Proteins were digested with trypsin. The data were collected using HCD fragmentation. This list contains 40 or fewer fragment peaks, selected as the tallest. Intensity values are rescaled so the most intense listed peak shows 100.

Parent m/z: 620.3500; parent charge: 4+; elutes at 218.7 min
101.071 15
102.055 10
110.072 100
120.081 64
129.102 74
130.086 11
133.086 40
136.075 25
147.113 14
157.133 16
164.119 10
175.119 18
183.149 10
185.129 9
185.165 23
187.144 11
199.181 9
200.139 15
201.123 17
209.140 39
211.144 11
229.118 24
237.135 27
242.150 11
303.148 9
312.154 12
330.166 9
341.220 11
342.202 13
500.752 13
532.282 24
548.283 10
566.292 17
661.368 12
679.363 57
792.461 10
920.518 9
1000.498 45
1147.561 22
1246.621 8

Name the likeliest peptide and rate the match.
HVLDTLIQLAKVFPSHFTQQR (probable)

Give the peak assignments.
immonium H 110.072
immonium F 120.081
y8+ 1000.498
a2+ 209.140
b2+ 237.135
y4+ 532.282
int(LD) 229.118
y9+ 1147.561
y1+ 175.119
int(LD-CO) 201.123
b5+ 566.292
int(LA-CO) 157.133
immonium Q 101.071
int(AK) 200.139
y8++ 500.752
b6-H2O+ 661.368
int(LDT-H2O) 312.154
int(IQ) 242.150
b7+ 792.461
b5-H2O+ 548.283
int(LA) 185.129
b8+ 920.518
int(LDT) 330.166
y10+ 1246.621

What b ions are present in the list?
b2, b5, b7 and b8.

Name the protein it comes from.
E3 ubiquitin-protein ligase HUWE1 (HUWE1, Q7Z6Z7), residues 3335 to 3355.